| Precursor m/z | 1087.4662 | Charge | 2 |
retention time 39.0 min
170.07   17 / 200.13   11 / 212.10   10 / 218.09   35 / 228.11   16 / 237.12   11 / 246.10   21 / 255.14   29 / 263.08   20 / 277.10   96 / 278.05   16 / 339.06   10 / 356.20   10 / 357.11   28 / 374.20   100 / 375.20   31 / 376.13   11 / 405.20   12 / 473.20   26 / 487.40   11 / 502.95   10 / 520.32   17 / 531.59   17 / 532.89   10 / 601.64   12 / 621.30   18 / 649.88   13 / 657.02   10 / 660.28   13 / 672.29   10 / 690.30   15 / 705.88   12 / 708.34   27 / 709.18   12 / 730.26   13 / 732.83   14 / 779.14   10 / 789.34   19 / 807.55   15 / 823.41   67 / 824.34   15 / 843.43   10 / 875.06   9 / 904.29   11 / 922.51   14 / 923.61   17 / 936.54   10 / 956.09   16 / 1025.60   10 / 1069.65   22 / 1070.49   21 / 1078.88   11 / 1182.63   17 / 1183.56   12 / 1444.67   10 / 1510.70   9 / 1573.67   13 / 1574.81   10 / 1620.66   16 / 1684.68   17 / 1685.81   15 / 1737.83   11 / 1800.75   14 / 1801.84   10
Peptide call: NMQVQEM[Oxidation]DLFVDSTKEED
Reliability: 0.99
Next best: none
Mods: oxidation on M7; Intensity explained: 53%; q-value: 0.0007; Termini: one end was not made by the enzyme
Annotated peaks:
170.07   17 "unknown" / 200.13   11 "unknown" / 212.10   10 "unknown" / 218.09   35 "a2" / 228.11   16 "b2-H2O" / 237.12   11 "unknown" / 246.10   21 "b2" / 255.14   29 "unknown" / 263.08   20 "y2" / 277.10   96 "unknown" / 278.05   16 "unknown" / 339.06   10 "unknown" / 356.20   10 "b3-H2O" / 357.11   28 "b3-NH3" / 374.20   100 "b3" / 375.20   31 "b3 isotope" / 376.13   11 "unknown" / 405.20   12 "unknown" / 473.20   26 "b4" / 487.40   11 "unknown" / 502.95   10 "unknown" / 520.32   17 "y4" / 531.59   17 "unknown" / 532.89   10 "unknown" / 601.64   12 "unknown" / 621.30   18 "y5" / 649.88   13 "unknown" / 657.02   10 "unknown" / 660.28   13 "unknown" / 672.29   10 "unknown" / 690.30   15 "y6-H2O" / 705.88   12 "unknown" / 708.34   27 "y6" / 709.18   12 "y6 isotope" / 730.26   13 "b6" / 732.83   14 "unknown" / 779.14   10 "unknown" / 789.34   19 "unknown" / 807.55   15 "unknown" / 823.41   67 "y7" / 824.34   15 "y7 isotope" / 843.43   10 "unknown" / 875.06   9 "unknown" / 904.29   11 "unknown" / 922.51   14 "y8" / 923.61   17 "unknown" / 936.54   10 "unknown" / 956.09   16 "unknown" / 1025.60   10 "unknown" / 1069.65   22 "y9" / 1070.49   21 "unknown" / 1078.88   11 "unknown" / 1182.63   17 "y10" / 1183.56   12 "y10 isotope" / 1444.67   10 "y12" / 1510.70   9 "unknown" / 1573.67   13 "y13" / 1574.81   10 "y13 isotope" / 1620.66   16 "unknown" / 1684.68   17 "y14-NH3" / 1685.81   15 "y14-NH3 isotope" / 1737.83   11 "unknown" / 1800.75   14 "y15" / 1801.84   10 "y15 isotope"

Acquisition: Conditions of this sample: organism: Ruminiclostridium cellulolyticum + Desulfovibrio vulgaris + Methanospirillum hungatei + Methanosaeta concilii; strain: H10 + Hildenborough + JF-1 + GP6; material: cells (quad-culture cell pellet); medium: modified VM medium with 10 g/L cellulose. The protein sample was treated with trypsin for digestion. Data were collected with HCD fragmentation on LTQ Orbitrap Elite. Fragment m/z values are accurate only to about 0.5.